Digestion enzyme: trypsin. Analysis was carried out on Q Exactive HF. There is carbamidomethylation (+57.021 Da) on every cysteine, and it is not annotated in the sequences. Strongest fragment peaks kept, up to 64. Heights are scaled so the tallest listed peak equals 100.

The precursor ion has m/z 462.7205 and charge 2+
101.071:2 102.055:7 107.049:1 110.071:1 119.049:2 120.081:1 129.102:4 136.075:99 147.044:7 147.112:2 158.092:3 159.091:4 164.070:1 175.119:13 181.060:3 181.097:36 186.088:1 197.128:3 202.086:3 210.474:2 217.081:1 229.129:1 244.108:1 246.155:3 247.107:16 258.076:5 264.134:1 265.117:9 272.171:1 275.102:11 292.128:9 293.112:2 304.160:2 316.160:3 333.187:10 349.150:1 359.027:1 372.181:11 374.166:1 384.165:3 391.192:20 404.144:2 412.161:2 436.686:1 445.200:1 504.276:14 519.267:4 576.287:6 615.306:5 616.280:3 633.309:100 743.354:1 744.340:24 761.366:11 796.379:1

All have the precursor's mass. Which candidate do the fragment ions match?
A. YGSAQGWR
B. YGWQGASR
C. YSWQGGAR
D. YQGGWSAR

D.

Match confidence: secure
Matched peaks:
633.309 y6+
136.075 immonium Y
744.340 y7-NH3+
175.119 y1+
275.102 b2-NH3+
372.181 y7-H2O++
761.366 y7+
333.187 y3+
292.128 b2+
576.287 y5+
159.091 immonium W
519.267 y4+
316.160 y3-NH3+
158.092 y1-NH3+
616.280 y6-NH3+
246.155 y2+
101.071 immonium Q
264.134 a2+
743.354 y7-H2O+
229.129 y2-NH3+
186.088 internal-QG
244.108 internal-GW
349.150 b3+